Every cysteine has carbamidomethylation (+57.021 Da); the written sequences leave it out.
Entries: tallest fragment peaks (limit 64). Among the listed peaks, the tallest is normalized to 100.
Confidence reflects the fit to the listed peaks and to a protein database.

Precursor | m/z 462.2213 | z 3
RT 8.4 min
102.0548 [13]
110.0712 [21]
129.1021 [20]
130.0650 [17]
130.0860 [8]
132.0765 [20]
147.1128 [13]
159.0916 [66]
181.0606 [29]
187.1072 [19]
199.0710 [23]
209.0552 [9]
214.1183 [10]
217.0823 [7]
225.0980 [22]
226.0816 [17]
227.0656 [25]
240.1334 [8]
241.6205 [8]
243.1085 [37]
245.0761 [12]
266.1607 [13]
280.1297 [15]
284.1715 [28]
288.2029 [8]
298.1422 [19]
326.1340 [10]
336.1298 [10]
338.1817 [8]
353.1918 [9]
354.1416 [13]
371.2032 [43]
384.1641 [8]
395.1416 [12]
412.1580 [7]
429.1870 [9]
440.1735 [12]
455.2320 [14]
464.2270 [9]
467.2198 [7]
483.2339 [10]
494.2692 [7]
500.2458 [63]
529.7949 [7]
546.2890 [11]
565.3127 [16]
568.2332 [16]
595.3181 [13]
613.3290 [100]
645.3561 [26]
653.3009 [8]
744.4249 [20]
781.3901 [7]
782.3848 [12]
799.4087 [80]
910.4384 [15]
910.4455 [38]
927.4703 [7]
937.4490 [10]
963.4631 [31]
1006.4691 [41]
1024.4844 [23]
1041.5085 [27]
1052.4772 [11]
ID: EDVNQWLESHK (secure)
Mods: none; Formula: C60H89N17O21; Monoisotopic mass: 1383.6419 Da; Precursor mass error: +0.1 ppm; Intensity explained: 62%; Backbone bonds with an ion: 9 of 10; Measured neutral mass: 1383.642 Da; Residues the ladder does not order: E1-D2
Marked peaks:
102.0548 [13] = a1
110.0712 [21] = imm. H
129.1021 [20] = y1-H2O
130.0650 [17] = unknown
130.0860 [8] = y1-NH3
132.0765 [20] = unknown
147.1128 [13] = y1
159.0916 [66] = imm. W
181.0606 [29] = unknown
187.1072 [19] = unknown
199.0710 [23] = unknown
209.0552 [9] = unknown
214.1183 [10] = int. VN
217.0823 [7] = a2
225.0980 [22] = int. SH
226.0816 [17] = unknown
227.0656 [25] = b2-H2O
240.1334 [8] = unknown
241.6205 [8] = y4-H2O++
243.1085 [37] = int. NQ
245.0761 [12] = b2
266.1607 [13] = y2-H2O
280.1297 [15] = unknown
284.1715 [28] = y2
288.2029 [8] = unknown
298.1422 [19] = unknown
326.1340 [10] = b3-H2O
336.1298 [10] = int. ESH-H2O
338.1817 [8] = unknown
353.1918 [9] = y3-H2O
354.1416 [13] = int. ESH
371.2032 [43] = y3
384.1641 [8] = unknown
395.1416 [12] = unknown
412.1580 [7] = unknown
429.1870 [9] = int. NQW
440.1735 [12] = b4-H2O
455.2320 [14] = y7-H2O++
464.2270 [9] = unknown
467.2198 [7] = unknown
483.2339 [10] = unknown
494.2692 [7] = unknown
500.2458 [63] = y4
529.7949 [7] = unknown
546.2890 [11] = unknown
565.3127 [16] = unknown
568.2332 [16] = b5-H2O
595.3181 [13] = y5-H2O
613.3290 [100] = y5
645.3561 [26] = unknown
653.3009 [8] = unknown
744.4249 [20] = unknown
781.3901 [7] = unknown
782.3848 [12] = y6-NH3
799.4087 [80] = y6
910.4384 [15] = y7-NH3
910.4455 [38] = unknown
927.4703 [7] = y7
937.4490 [10] = unknown
963.4631 [31] = unknown
1006.4691 [41] = unknown
1024.4844 [23] = y8-NH3
1041.5085 [27] = y8
1052.4772 [11] = unknown

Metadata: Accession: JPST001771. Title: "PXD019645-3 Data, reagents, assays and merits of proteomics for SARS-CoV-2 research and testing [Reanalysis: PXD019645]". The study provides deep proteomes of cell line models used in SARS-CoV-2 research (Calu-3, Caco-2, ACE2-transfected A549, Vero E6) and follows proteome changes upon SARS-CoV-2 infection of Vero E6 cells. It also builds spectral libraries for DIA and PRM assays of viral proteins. Experimental condition: material: cells. Cleavage enzyme: trypsin. The instrument was Orbitrap Fusion Lumos.